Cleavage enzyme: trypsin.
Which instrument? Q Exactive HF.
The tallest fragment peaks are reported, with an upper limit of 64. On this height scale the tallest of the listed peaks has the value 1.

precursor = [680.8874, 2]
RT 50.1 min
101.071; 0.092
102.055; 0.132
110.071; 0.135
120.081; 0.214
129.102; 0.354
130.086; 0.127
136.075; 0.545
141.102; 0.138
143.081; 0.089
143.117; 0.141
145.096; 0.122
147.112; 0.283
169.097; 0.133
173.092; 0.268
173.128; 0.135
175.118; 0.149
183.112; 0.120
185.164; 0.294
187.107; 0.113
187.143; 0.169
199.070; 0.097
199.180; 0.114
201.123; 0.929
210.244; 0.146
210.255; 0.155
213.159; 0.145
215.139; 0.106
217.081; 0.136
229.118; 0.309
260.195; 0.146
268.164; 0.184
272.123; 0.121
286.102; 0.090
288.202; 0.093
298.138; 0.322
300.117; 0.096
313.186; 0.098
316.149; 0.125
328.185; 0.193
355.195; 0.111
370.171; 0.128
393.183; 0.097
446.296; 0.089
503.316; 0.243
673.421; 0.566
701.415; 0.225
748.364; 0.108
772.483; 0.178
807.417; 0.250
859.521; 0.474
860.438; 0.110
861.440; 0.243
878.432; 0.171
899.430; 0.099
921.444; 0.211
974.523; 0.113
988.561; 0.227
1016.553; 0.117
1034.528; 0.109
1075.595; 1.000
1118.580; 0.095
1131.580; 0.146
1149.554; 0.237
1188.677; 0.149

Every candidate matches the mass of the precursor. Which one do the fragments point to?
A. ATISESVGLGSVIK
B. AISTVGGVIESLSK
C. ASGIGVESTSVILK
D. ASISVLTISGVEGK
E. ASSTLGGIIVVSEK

A = ATISESVGLGSVIK. Matched b and y ions by option: 11 for A, 2 for B, 2 for C, 1 for D and 1 for E.

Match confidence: confident, 99%
Annotation:
imm. E 102.055
y1-H2O 129.102
y1-NH3 130.086
a2 145.096
y1 147.112
b2 173.092
y2 260.195
b3-H2O 268.164
ESV-H2O internal 298.138
ESV internal 316.149
b4-H2O 355.195
y4 446.296
y5 503.316
y7 673.421
y8 772.483
y9 859.521
y10 988.561
y11 1075.595
y12 1188.677